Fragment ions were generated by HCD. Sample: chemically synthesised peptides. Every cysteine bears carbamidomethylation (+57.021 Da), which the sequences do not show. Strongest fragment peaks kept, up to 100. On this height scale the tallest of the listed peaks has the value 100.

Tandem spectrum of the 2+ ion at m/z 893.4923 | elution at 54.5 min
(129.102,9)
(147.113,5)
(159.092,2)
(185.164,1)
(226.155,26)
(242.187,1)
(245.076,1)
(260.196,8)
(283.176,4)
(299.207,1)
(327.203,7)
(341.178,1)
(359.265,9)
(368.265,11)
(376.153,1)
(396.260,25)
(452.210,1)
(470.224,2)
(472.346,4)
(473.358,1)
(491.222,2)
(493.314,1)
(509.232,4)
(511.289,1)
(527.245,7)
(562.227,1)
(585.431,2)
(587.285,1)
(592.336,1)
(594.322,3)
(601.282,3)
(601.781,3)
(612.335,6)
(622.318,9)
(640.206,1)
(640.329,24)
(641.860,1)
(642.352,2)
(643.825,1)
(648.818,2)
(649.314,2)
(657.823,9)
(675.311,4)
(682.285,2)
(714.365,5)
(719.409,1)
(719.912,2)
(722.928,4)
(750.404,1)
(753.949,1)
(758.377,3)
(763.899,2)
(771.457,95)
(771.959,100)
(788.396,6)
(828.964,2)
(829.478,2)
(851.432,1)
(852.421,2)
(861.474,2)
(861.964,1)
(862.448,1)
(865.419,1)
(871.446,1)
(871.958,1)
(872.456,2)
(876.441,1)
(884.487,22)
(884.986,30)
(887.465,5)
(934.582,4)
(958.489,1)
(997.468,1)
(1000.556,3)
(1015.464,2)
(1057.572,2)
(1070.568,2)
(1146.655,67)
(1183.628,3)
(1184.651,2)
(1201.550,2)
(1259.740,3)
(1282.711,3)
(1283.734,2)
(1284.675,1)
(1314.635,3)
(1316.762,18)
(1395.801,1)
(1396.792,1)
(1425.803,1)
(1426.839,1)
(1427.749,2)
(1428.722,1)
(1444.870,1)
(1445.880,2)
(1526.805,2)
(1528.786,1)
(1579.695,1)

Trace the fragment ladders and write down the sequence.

With a charge of 2+, the precursor at m/z 893.4923 amounts to 1784.970 Da as a neutral molecule.

y series (read from the C-terminus; start 19.018, water plus a proton):
y1 147.113: +128.095 = K
y2 260.196: +113.083 = L/I
y3 359.265: +99.069 = V
y4 472.346: +113.081 = L/I
y5 585.431: +113.085 = L/I
y7 934.582: +349.151 = a gap (could be W + Y, in either order)
y9 1146.655: +212.073 = a gap (could be D + P, in either order)
y10 1259.740: +113.085 = L/I
y11 1316.762: +57.022 = G
y12 1444.870: +128.108 = K
From the last y ion to the whole peptide (MH+): 341.11 = a gap, left open

The b-ion series, read from the N-terminus, with a start of 1.007 (one proton):
b2 245.076: +244.069 = a gap (could be D + E, or M(+15.99) + P, in either order)
b4 470.224: +225.148 = a gap (could be K + P, in either order)
b5 527.245: +57.021 = G
b6 640.329: +113.084 = L/I
b8 852.421: +212.092 = a gap (could be D + P, in either order)
b10 1201.550: +349.129 = a gap (could be W + Y, in either order)
b11 1314.635: +113.085 = L/I
b13 1526.805: +212.170 = a gap (could be L/I + V, in either order)
From the final b ion to the full peptide (MH+, water subtracted): 241.16 = a gap (could be K + L/I, or L/I + Q, in either order)

b 245.076 plus y 1444.870 differs from the neutral mass plus two protons by 97.04 = P

What the steps support is [244.069 Da]PKGL[212.092 Da][349.129 Da]LLVLK; they leave the rest open. L stands for leucine or isoleucine, which have the same mass.

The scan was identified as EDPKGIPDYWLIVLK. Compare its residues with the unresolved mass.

244.069 Da is ED, whose residues add up to 244.070.
212.092 Da is PD, whose residues add up to 212.080.
349.129 Da is YW, whose residues add up to 349.143.
The whole peptide comes to 1784.971 Da, against 1784.970 measured.

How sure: firm, 99%
Annotated peaks: 147.113 y1 | 260.196 y2 | 359.265 y3 | 472.346 y4 | 585.431 y5 | 934.582 y7 | 1146.655 y9 | 1259.740 y10 | 1316.762 y11 | 1444.870 y12 | 722.928 y12^2 | 771.457 y13^2 | 828.964 y14^2 | 245.076 b2 | 470.224 b4 | 527.245 b5 | 640.329 b6 | 852.421 b8 | 1015.464 b9 | 1201.550 b10 | 601.282 b10^2 | 1314.635 b11 | 657.823 b11^2 | 714.365 b12^2 | 1526.805 b13 | 763.899 b13^2 | 129.102 y1-H2O | 242.187 y2-H2O | 1426.839 y12-H2O | 452.210 b4-H2O | 509.232 b5-H2O | 622.318 b6-H2O | 997.468 b9-H2O | 648.818 b11-H2O^2 | 649.314 b11-NH3^2 | 612.335 a6 | 884.487 prec-H2O^2 | 884.986 prec-NH3^2 | 226.155 int(PK) | 283.176 int(PKG) | 299.207 int(KGI) | 341.178 int(DPK) | 396.260 int(PKGI) | 493.314 int(PKGIP) | 562.227 int(PDYW) | 675.311 int(PDYWL) | 788.396 int(PDYWLI) | 159.092 immonium W | 601.781 b10^2+i | 771.959 y13^2+i | 1445.880 y12+i